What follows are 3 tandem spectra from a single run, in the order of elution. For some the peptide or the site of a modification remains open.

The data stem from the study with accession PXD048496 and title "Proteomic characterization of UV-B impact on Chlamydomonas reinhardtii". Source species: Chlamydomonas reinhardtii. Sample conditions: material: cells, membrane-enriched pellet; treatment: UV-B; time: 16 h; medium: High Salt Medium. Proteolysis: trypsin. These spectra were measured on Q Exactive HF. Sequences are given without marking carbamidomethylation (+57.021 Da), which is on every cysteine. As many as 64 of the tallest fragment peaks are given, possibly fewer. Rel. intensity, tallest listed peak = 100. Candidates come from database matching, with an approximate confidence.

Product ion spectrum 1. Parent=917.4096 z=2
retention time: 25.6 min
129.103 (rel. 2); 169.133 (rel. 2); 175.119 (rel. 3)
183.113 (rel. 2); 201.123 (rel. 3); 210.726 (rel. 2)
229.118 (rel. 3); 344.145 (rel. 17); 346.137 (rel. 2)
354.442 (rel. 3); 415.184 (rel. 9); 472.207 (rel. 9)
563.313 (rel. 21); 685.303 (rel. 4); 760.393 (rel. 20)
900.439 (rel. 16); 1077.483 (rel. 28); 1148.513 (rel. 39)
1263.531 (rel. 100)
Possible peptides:
1. (fo)-SIDAGVDASDDQQDITR	0.80
2. something unlisted	0.20
Measured neutral mass: 1832.805 Da
Labelled peaks:
* 1263.531 = y11
* 1148.513 = y10
* 1077.483 = y9
* 760.393 = y6
* 344.145 = b3
* 472.207 = b5
* 415.184 = b4
* 201.123 = a2
* 229.118 = b2
* 175.119 = y1

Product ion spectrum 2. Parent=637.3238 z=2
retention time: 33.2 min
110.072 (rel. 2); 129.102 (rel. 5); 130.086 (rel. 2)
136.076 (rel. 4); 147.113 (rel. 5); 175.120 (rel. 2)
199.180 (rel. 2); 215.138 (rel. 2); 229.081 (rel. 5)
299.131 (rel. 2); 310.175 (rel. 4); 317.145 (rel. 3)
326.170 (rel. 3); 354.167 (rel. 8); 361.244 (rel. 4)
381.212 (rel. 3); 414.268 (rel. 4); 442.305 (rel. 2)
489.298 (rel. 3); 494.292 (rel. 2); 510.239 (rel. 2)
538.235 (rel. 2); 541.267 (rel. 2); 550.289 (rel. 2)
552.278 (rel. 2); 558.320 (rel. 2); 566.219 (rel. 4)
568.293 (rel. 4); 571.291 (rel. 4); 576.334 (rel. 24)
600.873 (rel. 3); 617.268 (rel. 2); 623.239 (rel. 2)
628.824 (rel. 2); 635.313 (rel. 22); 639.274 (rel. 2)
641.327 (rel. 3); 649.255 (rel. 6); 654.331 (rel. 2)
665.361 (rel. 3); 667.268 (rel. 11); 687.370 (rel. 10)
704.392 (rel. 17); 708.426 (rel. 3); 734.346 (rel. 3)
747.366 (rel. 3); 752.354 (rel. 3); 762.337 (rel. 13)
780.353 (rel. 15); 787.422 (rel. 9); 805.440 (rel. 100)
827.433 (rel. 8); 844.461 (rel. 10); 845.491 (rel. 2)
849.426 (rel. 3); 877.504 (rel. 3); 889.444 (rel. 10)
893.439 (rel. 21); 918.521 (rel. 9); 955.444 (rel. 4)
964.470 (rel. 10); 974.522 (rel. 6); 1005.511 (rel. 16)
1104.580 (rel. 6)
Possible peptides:
1. (fo)-EAAEHTLLAYK	0.90
Chemical formula: C57H88N14O19
Measured neutral mass: 1272.633 Da
Labelled peaks:
* 893.439 = b8
* 780.353 = b7
* 762.337 = b7-H2O
* 667.268 = b6
* 964.470 = b9
* 974.522 = y8
* 649.255 = b6-H2O
* 147.113 = y1
* 229.081 = b2
* 129.102 = y1-H2O
* 566.219 = b5
* 136.076 = imm(Y)
* 310.175 = y2
* 752.354 = a7
* 708.426 = y6
* 381.212 = y3
* 845.491 = y7
* 494.292 = y4
* 639.274 = a6
* 130.086 = y1-NH3
* 110.072 = imm(H)
* 550.289 = y10-NH3²⁺

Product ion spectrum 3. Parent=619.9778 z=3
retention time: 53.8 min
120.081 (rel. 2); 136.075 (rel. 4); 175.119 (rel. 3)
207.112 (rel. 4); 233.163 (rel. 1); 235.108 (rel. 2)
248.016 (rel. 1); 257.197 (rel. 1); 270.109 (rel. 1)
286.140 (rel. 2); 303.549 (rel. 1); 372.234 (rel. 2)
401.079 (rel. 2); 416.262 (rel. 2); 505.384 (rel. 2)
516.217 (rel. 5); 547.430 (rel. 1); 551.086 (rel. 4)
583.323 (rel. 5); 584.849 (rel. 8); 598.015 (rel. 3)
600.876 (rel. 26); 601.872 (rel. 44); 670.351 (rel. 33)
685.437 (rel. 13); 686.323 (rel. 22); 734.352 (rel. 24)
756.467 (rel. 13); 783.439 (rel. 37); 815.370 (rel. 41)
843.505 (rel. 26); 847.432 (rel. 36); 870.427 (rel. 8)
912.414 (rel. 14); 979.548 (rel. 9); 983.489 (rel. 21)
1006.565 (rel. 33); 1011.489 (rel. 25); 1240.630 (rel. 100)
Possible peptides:
1. GIDRFD(-h2o)EPVLSM(ox)RPLD	0.35
2. something unlisted	0.65
Measured neutral mass: 1856.912 Da
Labelled peaks:
* 815.370 = b7
* 783.439 = y7-CH4SO
* 847.432 = y7
* 670.351 = y6-CH4SO
* 1011.489 = b9
* 734.352 = y6
* 686.323 = b6
* 983.489 = a9
* 912.414 = b8
* 516.217 = internal-DRFD(-h2o)
* 583.323 = y5-CH4SO
* 120.081 = imm(F)
* 286.140 = b3